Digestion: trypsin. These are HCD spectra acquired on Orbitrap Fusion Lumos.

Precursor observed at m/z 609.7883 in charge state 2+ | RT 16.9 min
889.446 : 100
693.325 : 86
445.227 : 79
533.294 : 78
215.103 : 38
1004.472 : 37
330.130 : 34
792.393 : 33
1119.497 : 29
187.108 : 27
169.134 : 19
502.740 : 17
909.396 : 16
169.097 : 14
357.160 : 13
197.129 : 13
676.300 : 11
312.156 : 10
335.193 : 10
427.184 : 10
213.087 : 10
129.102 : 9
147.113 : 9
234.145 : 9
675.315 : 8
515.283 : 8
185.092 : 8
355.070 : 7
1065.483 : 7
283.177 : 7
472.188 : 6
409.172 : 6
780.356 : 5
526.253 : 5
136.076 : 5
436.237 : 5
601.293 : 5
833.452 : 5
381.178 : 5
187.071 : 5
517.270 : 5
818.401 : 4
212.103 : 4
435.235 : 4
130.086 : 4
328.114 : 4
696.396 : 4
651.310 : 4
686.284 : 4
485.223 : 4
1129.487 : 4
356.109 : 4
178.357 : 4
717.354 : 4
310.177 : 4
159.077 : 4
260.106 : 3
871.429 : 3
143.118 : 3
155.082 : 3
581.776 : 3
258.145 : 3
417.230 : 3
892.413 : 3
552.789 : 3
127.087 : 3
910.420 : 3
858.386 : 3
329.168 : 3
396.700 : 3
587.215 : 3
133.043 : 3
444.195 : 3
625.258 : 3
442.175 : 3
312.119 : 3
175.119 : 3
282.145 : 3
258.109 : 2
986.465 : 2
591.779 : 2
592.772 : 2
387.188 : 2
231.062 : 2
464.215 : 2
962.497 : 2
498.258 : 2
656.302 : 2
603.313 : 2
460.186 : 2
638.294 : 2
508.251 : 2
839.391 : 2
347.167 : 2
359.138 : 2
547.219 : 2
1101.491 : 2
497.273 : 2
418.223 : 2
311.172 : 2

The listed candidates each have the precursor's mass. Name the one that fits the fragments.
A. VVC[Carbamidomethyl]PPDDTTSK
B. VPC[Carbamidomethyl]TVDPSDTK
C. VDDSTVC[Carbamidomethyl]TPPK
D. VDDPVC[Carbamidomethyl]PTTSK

VDDPVC[Carbamidomethyl]PTTSK, choice D.

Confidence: secure
Assignments:
m/z 129.102: y(1)-H2O
m/z 130.086: y(1)-NH3
m/z 133.043: immonium C(cam)
m/z 147.113: y(1)
m/z 169.134: int PV-CO
m/z 185.092: int DP-CO
m/z 187.108: a(2)
m/z 197.129: int PV
m/z 213.087: int DP
m/z 215.103: b(2)
m/z 231.062: int DD
m/z 234.145: y(2)
m/z 258.145: y(5)-H2O^2+
m/z 260.106: int VC[Carbamidomethyl]
m/z 312.119: b(3)-H2O
m/z 312.156: int DPV
m/z 328.114: int DDP
m/z 330.130: b(3)
m/z 335.193: y(3)
m/z 347.167: y(6)^2+
m/z 357.160: int PVC[Carbamidomethyl]
m/z 359.138: int C[Carbamidomethyl]PT
m/z 387.188: int PTTS
m/z 396.700: y(7)^2+
m/z 409.172: b(4)-H2O
m/z 427.184: b(4)
m/z 436.237: y(4)
m/z 445.227: y(8)^2+
m/z 460.186: int C[Carbamidomethyl]PTT
m/z 472.188: int DPVC[Carbamidomethyl]
m/z 498.258: a(5)
m/z 502.740: y(9)^2+
m/z 515.283: y(5)-H2O
m/z 526.253: b(5)
m/z 533.294: y(5)
m/z 675.315: y(6)-H2O
m/z 676.300: y(6)-NH3
m/z 686.284: b(6)
m/z 693.325: y(6)
m/z 792.393: y(7)
m/z 871.429: y(8)-H2O
m/z 889.446: y(8)
m/z 986.465: y(9)-H2O
m/z 1004.472: y(9)
m/z 1101.491: y(10)-H2O
m/z 1119.497: y(10)